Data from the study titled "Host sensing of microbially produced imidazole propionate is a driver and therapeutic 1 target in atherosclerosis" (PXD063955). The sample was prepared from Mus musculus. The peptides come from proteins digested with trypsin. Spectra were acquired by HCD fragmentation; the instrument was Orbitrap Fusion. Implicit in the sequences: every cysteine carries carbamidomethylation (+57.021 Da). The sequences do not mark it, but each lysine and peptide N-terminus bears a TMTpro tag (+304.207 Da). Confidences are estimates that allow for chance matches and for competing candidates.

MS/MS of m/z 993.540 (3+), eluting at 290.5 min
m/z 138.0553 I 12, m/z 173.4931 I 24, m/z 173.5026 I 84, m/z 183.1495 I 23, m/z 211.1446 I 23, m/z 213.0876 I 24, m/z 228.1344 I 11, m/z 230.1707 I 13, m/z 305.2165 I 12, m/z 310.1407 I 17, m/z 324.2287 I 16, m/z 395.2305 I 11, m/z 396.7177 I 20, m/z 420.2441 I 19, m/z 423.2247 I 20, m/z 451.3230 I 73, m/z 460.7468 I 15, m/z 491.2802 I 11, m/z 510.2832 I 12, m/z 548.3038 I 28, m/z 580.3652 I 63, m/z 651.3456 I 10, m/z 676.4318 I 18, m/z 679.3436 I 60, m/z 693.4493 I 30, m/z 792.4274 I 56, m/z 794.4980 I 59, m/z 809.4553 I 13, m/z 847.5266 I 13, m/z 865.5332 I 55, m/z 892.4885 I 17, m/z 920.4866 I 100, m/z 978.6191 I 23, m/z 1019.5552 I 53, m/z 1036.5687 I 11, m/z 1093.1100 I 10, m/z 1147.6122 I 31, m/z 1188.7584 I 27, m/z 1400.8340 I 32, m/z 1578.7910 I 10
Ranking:
1. DQMLQVQNSTEPDPLLATLEK 99%
Modifications: only the fixed ones
Formula: C117[13C]14H218N28[15N]4O43S
Calculated mass: 2977.5927 Da
Protein: Serine/threonine-protein phosphatase 6 regulatory subunit 3 (Ppp6r3, Q922D4)
Organism: Mus musculus
Precursor neutral mass: 2977.598 Da
Peak labels: internal PL-CO 183.1495 | internal PL 211.1446 | internal PD 213.0876 | internal QV 228.1344 | tag ion 305.2165 | internal PDP 310.1407 | internal PLL 324.2287 | b1 420.2441 | internal PDPL 423.2247 | y1 451.3230 | b2 548.3038 | y2 580.3652 | a3 651.3456 | b3 679.3436 | y3 693.4493 | b4 792.4274 | y4 794.4980 | y5-H2O 847.5266 | y5 865.5332 | a5 892.4885 | b5 920.4866 | y6 978.6191 | b6 1019.5552 | b7 1147.6122 | y8 1188.7584 | y10 1400.8340 | b11 1578.7910